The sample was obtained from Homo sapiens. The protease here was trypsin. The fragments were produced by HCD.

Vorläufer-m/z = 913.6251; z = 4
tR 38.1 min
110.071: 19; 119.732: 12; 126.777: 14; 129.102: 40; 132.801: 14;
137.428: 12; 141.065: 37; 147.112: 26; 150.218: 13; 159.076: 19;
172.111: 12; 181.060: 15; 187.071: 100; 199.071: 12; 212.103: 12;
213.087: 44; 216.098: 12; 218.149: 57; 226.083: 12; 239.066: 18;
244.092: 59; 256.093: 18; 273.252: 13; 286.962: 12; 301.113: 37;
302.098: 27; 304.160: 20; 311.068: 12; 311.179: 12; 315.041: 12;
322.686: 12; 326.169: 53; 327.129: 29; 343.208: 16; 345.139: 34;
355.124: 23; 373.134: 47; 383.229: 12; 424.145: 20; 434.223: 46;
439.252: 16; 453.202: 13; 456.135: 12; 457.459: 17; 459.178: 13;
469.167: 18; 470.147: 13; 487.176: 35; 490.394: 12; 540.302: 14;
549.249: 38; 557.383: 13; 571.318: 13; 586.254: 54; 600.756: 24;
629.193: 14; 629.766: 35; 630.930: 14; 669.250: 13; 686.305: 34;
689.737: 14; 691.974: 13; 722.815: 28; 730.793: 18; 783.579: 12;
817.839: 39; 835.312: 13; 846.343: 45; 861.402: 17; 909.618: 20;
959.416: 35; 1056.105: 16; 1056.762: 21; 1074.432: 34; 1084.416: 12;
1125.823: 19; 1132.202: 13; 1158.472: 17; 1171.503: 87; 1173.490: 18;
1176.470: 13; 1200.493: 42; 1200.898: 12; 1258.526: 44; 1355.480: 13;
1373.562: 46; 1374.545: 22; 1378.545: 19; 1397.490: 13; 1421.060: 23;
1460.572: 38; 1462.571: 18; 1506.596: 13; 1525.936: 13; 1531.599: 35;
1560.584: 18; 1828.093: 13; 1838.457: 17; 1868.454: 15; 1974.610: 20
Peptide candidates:
  ADGENPDILTHC(cam)EHDSNSQASDSPDIC(cam)HDSEAK, probability 99%
Modified residues: carbamidomethylation on C12 and carbamidomethylation on C27
Chemical formula: C144H219N45O63S2
Calculated mass: 3650.4758 Da
Protein match: Protein prune homolog 2 (PRUNE2, Q8WUY3)
Protein positions: 2082-2114
Protein's organism: Homo sapiens
Measured neutral mass: 3650.471 Da
Order not shown by the fragments: A1-D2, P6-A20, S30-E31
Explained peaks:
110.071,immonium H
129.102,y1-H2O
147.112,y1
159.076,a2
187.071,b2
212.103,internal-NP
213.087,internal-PD
216.098,a3
218.149,y2
226.083,b3-H2O
244.092,b3
301.113,internal-GEN
302.098,internal-DGE
326.169,internal-PDI
327.129,internal-NPD
345.139,a4
355.124,b4-H2O
373.134,b4
434.223,y4
439.252,internal-PDIL
459.178,a5
469.167,b5-H2O
470.147,b5-NH3
487.176,b5
540.302,internal-PDILT
549.249,y5
586.254,y10^2
629.766,y11^2
686.305,y6
730.793,y13^2
846.343,y7
959.416,y8
1074.432,y9
1171.503,y10
1258.526,y11
1373.562,y12
1460.572,y13